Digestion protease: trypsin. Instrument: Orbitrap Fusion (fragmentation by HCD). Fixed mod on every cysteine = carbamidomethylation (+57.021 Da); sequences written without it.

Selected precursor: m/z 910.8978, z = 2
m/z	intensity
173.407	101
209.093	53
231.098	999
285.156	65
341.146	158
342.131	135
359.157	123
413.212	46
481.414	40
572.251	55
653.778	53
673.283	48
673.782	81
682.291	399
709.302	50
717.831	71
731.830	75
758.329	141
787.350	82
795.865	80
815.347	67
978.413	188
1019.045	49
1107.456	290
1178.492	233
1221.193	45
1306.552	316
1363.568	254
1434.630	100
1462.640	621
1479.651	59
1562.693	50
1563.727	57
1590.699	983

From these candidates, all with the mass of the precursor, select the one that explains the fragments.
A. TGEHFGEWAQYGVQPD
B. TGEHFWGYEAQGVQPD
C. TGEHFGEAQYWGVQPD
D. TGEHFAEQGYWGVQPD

B = TGEHFWGYEAQGVQPD. Counting the matched b and y ions gives 11 for A, 15 for B, 11 for C and 12 for D.

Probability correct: 99%
Assigned peaks: y2 231.098; int. QGV 285.156; y3-H2O 341.146; y3-NH3 342.131; y3 359.157; int. QGVQ 413.212; b5 572.251; b11++ 653.778; b12-H2O++ 673.283; b12-NH3++ 673.782; b12++ 682.291; b13++ 731.830; b6 758.329; a7 787.350; b7 815.347; b8 978.413; b9 1107.456; b10 1178.492; b11 1306.552; b12 1363.568; b13 1462.640; b14 1590.699